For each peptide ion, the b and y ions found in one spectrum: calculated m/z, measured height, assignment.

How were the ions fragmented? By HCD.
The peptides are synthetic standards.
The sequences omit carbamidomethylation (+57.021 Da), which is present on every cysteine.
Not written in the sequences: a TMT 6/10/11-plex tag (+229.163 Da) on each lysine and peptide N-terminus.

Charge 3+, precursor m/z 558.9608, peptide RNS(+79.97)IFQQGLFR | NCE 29
175.119	67	y1
193.639	28	b1 2+
250.661	44	b2 2+
322.187	19	y2
334.160	88	b3 2+
464.236	42	b5 2+
492.293	85	y4
500.314	9	b2
528.265	93	b6 2+
592.295	24	b7 2+
620.352	100	y5
620.805	30	b8 2+
677.348	18	b9 2+
748.410	74	y6
750.882	13	b10 2+
895.478	80	y7
1008.562	38	y8

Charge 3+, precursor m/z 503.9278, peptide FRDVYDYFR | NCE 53
175.119	100	y1
267.173	16	b2 2+
322.187	17	y2
324.687	71	b3 2+
374.221	8	b4 2+
377.239	27	b1
455.753	4	b5 2+
485.251	48	y3
513.266	17	b6 2+
533.340	4	b2
600.278	11	y4
648.367	5	b3
747.435	2	b4
763.341	6	y5
862.409	3	y6

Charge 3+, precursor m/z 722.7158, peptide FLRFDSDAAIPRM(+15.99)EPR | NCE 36
175.119	21	y1
272.172	100	y2
323.716	2	b3 2+
377.239	4	b1
401.214	3	y3
454.763	13	b5 2+
490.323	3	b2
528.785	10	y9 2+
555.793	18	b7 2+
591.311	4	b8 2+
626.830	10	b9 2+
629.814	2	y11 2+
646.424	2	b3
683.372	8	b10 2+
809.949	4	b12 2+
895.454	2	y15 2+
908.519	8	b5
947.988	3	b14 2+
1110.578	13	b7
1252.652	4	b9
1365.736	2	b10